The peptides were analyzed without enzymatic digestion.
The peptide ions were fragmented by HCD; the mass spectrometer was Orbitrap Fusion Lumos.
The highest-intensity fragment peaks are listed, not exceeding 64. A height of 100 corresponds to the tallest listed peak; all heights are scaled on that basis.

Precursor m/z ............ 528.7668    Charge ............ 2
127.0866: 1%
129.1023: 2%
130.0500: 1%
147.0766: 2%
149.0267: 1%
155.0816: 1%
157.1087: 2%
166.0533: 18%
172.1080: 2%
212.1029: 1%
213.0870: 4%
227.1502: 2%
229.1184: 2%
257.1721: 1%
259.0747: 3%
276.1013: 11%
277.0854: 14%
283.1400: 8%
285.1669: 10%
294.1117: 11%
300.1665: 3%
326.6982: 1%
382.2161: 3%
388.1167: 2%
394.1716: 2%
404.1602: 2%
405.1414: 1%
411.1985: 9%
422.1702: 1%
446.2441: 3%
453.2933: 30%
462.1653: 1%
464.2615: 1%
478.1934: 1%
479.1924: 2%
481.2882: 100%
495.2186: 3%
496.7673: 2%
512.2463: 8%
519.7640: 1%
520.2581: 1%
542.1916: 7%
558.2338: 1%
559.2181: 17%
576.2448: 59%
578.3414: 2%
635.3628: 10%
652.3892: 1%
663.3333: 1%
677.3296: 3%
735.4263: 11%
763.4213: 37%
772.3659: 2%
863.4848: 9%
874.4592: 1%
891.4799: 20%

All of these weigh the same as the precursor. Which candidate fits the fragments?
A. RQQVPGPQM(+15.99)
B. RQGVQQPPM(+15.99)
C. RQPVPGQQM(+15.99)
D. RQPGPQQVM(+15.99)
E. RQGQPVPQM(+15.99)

C (RQPVPGQQM(+15.99)).

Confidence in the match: 0.99
Annotation: 481.2882 -> b4 | 576.2448 -> y5 | 763.4213 -> b7 | 453.2933 -> a4 | 891.4799 -> b8 | 166.0533 -> y1 | 559.2181 -> y5-NH3 | 277.0854 -> y2-NH3 | 735.4263 -> a7 | 276.1013 -> y2-H2O | 294.1117 -> y2 | 635.3628 -> b6 | 285.1669 -> b2 | 411.1985 -> internal PGQQ | 863.4848 -> a8 | 283.1400 -> internal PGQ | 512.2463 -> y5-CH4SO | 446.2441 -> b8^2+ | 382.2161 -> b3 | 578.3414 -> b5 | 404.1602 -> y3-H2O | 772.3659 -> y7 | 479.1924 -> y4 | 496.7673 -> prec-CH4SO^2+ | 405.1414 -> y3-NH3 | 422.1702 -> y3 | 155.0816 -> internal PG | 257.1721 -> a2 | 874.4592 -> b8-NH3 | 464.2615 -> b4-NH3 | 462.1653 -> y4-NH3 | 127.0866 -> internal PG-CO | 519.7640 -> prec-H2O^2+ | 520.2581 -> prec-NH3^2+